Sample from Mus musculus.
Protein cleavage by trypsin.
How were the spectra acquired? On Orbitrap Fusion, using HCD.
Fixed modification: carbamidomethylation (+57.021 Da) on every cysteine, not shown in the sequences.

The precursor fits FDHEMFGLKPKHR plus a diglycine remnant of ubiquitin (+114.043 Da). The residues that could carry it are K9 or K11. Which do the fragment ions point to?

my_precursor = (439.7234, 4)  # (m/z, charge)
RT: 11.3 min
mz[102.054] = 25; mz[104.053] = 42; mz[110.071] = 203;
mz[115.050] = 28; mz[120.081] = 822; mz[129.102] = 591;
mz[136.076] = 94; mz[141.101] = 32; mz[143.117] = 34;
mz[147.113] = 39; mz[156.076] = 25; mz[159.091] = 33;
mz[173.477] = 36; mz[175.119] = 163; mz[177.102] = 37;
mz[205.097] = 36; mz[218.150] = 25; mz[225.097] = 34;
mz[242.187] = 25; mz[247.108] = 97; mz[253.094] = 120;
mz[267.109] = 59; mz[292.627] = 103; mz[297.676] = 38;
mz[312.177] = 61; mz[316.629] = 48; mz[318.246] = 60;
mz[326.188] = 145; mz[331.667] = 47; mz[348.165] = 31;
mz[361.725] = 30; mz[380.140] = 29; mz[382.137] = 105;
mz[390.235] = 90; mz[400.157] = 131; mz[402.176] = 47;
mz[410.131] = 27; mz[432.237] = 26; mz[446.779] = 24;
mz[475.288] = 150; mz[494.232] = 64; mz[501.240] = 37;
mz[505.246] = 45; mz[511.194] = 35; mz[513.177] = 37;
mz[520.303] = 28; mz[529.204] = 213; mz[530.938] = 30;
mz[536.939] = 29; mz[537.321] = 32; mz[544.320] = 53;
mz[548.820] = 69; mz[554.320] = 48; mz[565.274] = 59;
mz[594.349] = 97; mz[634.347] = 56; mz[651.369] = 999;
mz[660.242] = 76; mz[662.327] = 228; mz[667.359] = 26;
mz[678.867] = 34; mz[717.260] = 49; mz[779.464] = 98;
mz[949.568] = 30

K11 is the site: FDHEMFGLKPK(gg)HR. The modification must be on K11, not on K9, to fit y4^2+ at 326.188, y3 at 554.320 and y4 at 651.369.

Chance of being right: 99%
Annotated peaks:
651.369 y4
120.081 imm. F
529.204 b4
110.071 imm. H
175.119 y1
475.288 y7^2+
326.188 y4^2+
400.157 b3
253.094 internal DH
382.137 internal DHE
779.464 y5
390.235 y5^2+
660.242 b5
548.820 y8^2+
312.177 y2
267.109 internal HE
634.347 y4-17
554.320 y3
104.053 imm. M
513.177 internal DHEM
177.102 internal FG-28
205.097 internal FG
511.194 b4-18
225.097 internal DH-28
678.867 y10^2+
949.568 y7
536.939 y12^3+
102.054 imm. E
242.187 internal LK
446.779 y6^2+